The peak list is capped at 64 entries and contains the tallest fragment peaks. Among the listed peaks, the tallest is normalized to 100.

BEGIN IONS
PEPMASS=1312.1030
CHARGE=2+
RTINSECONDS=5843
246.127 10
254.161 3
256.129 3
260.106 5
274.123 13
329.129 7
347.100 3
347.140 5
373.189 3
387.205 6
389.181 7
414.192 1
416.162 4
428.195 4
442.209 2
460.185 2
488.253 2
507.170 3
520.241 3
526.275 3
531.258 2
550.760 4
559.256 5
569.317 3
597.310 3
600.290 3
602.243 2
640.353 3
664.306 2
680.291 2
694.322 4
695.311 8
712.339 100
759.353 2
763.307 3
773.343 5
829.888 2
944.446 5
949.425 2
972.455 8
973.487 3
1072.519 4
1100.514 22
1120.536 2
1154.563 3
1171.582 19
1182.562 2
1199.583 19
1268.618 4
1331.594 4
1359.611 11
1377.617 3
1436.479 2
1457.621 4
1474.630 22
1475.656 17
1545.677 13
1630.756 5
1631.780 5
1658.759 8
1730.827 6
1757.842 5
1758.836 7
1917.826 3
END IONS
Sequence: RPSANADPYQVC(cam)N(deam)AIVC(cam)SVC(cam)LLD [high]
Modifications: carbamidomethylation on C12, deamidation on N13, carbamidomethylation on C17 and carbamidomethylation on C20
Monoisotopic mass: 2622.1876 Da
Precursor error: +1.4 ppm
Share of listed intensity explained: 80%
Bond coverage: 13 of 22
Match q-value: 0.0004
From protein: Glutamine synthetase (g.12758, A0A1B6FKB6)
Position in protein: 372-394
Precursor neutral mass: 2622.191 Da
Residues the ladder does not order: R1-P2, S3-N5, P8-Y9, C17-V19, C20-D23
Fragment ions:
ion	m/z
int C(cam)L-CO	246.13
b2+	254.16
int PSA	256.13
int VC(cam)	260.11
int C(cam)L	274.12
int VC(cam)S-H2O	329.13
int C(cam)N(deam)A	347.10
int VC(cam)S	347.14
int IVC(cam)	373.19
int C(cam)LL	387.21
int PYQ	389.18
int C(cam)N(deam)AI	460.19
int PYQV	488.25
int C(cam)SVC(cam)	507.17
y4+	520.24
b5+	526.28
a6+	569.32
b6+	597.31
b11++	600.29
b7-H2O+	694.32
b7-NH3+	695.31
b7+	712.34
int PYQVC(cam)N(deam)	763.31
b14++	773.34
b15++	829.89
b9+	972.46
a10+	1072.52
b10+	1100.51
a11+	1171.58
b11-NH3+	1182.56
b11+	1199.58
b12+	1359.61
b13-NH3+	1457.62
b13+	1474.63
b14+	1545.68
a15+	1630.76
b15+	1658.76
b16+	1757.84
b16+ isotope	1758.84

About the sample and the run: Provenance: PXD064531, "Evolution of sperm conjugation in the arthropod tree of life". The sample: organism: Cuerna striata; material: spermatostyles (pooled from several males); extract: SDS-PAGE gel slice, in-gel tryptic digest; fraction: gel slice 4. Cleaved with trypsin. Instrument | Orbitrap Fusion Lumos.